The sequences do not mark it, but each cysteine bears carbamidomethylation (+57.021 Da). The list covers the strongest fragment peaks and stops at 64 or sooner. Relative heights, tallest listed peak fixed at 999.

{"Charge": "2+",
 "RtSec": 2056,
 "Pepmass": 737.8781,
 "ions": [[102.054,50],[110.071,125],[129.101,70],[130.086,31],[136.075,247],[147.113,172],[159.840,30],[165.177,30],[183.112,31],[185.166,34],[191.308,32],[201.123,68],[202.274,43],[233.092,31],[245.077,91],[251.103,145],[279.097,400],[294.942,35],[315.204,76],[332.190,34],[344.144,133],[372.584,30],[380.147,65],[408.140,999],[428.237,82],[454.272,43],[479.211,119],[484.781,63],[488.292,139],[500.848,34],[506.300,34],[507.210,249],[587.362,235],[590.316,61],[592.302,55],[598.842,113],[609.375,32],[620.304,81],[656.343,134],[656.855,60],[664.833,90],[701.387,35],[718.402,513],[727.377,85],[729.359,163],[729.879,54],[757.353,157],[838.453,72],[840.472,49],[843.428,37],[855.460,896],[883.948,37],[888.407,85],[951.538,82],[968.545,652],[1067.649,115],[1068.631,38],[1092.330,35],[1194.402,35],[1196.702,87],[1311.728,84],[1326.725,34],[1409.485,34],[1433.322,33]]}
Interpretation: YDEVLHMVRNAK
Confidence: confident, 99%
Mods: none
Monoisotopic mass: 1473.7398 Da
Error: +1.2 ppm
Explained intensity: 81%
Backbone bonds with an ion: 10 of 11
Source protein: Coatomer subunit alpha (COPA, P53621)
Organism: Homo sapiens
Stretches of unproven order: N10-A11
Explained peaks: 102.054 imm(E) | 110.071 imm(H) | 129.101 y1-H2O+ | 130.086 y1-NH3+ | 136.075 imm(Y) | 147.113 y1+ | 201.123 y2-NH3+ | 245.077 internal DE | 251.103 a2+ | 279.097 b2+ | 332.190 y3+ | 344.144 internal DEV | 380.147 a3+ | 408.140 b3+ | 428.237 y7++ | 479.211 a4+ | 484.781 y8++ | 488.292 y4+ | 507.210 b4+ | 587.362 y5+ | 590.316 y10-NH3++ | 592.302 a5+ | 598.842 y10++ | 620.304 b5+ | 656.343 y11++ | 664.833 b11++ | 701.387 y6-NH3+ | 718.402 y6+ | 729.359 precursor-NH3++ | 757.353 b6+ | 855.460 y7+ | 888.407 b7+ | 968.545 y8+

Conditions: The sample was obtained from Homo sapiens. For digestion, trypsin was used. The peptide ions were fragmented by HCD.